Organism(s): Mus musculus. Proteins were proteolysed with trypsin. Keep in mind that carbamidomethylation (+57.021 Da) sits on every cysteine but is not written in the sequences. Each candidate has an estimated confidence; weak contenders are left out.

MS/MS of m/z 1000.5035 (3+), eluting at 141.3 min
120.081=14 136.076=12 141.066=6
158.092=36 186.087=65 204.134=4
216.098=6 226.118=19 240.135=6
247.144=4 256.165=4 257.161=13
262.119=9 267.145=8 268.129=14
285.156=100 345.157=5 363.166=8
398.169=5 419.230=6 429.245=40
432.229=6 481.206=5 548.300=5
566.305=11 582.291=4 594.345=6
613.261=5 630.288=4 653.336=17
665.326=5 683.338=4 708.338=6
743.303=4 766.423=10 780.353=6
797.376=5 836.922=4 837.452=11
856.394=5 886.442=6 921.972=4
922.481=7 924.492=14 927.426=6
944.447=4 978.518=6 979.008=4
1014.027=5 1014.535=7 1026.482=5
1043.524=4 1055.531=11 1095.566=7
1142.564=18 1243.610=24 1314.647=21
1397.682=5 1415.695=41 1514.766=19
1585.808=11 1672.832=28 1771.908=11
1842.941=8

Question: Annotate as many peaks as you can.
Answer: 204.134: y(2) +GK | 429.245: y(4) +PQ | 566.305: y(5) +H | 653.336: y(6) +S | 766.423: y(7) +L | 837.452: y(8) +A | 419.230: y(8)++ | 924.492: y(9) +S | 1055.531: y(10) +M | 1142.564: y(11) +S | 1243.610: y(12) +T | 1314.647: y(13) +A | 1415.695: y(14) +T | 1514.766: y(15) +V | 1585.808: y(16) +A | 1672.832: y(17) +S | 836.922: y(17)++ | 1771.908: y(18) +V | 1842.941: y(19) +A | 921.972: y(19)++ | 978.518: y(20)++ +L | 1014.027: y(21)++ +A | 1095.566: y(22)++ +Y | 186.087: b(2) +NA | 285.156: b(3) +V | 432.229: b(4) +F | 267.145: b(3)-H2O | 268.129: b(3)-NH3 | 630.288: b(6)-NH3 | 1397.682: b(13)-NH3 | 158.092: a(2) | 257.161: a(3) | 216.098: int. NT | 226.118: int. PQ | 247.144: int. VF | 256.165: int. ALA | 262.119: int. FN | 345.157: int. FNT-H2O | 363.166: int. FNT | 398.169: int. YYA | 120.081: imm(F) | 136.076: imm(Y) | 922.481: y(19)++ isotope | 1014.535: y(21)++ isotope

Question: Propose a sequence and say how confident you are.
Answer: NAVFNTYYALAVSAVTATSMSALSHPQGK (almost certain)